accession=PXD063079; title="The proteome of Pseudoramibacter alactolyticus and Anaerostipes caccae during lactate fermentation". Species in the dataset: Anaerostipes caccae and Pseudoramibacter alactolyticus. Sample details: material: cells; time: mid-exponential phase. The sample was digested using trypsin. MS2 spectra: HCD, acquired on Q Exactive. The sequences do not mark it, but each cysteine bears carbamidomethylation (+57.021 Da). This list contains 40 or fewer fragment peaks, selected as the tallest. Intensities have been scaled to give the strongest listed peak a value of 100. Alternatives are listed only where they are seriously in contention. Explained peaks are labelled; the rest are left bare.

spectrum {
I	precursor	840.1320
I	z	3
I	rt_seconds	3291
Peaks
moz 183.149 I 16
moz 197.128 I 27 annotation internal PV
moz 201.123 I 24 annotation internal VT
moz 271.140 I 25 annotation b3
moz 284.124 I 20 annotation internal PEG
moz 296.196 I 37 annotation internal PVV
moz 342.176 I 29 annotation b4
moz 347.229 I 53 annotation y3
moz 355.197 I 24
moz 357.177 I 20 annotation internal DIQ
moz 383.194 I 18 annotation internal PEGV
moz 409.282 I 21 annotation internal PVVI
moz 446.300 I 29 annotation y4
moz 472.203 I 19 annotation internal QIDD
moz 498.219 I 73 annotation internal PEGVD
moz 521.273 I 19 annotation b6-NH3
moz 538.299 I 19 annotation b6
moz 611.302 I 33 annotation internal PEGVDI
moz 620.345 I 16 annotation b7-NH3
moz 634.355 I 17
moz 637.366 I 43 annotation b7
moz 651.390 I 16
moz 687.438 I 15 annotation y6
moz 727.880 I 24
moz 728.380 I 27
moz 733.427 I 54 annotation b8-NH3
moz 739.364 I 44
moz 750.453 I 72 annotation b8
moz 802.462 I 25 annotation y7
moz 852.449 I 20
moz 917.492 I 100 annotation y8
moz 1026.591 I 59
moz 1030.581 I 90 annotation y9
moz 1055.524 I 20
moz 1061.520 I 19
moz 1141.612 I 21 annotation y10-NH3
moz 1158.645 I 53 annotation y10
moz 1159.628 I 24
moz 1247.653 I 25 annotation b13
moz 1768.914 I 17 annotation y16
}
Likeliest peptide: VGNAPVVIPEGVDIQIDDQIVTVK
Confidence: secure, 99%
Molecular formula: C112H188N28O37
Theoretical neutral mass: 2517.3690 Da
Intensity explained: 76%
Bonds covered: 13 of 23
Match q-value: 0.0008
Species: Pseudoramibacter alactolyticus
Observed mass: 2517.374 Da
Order not fixed by the main ion series: V1-N3, P5-V6, P9-D13, Q19-I20, T22-K24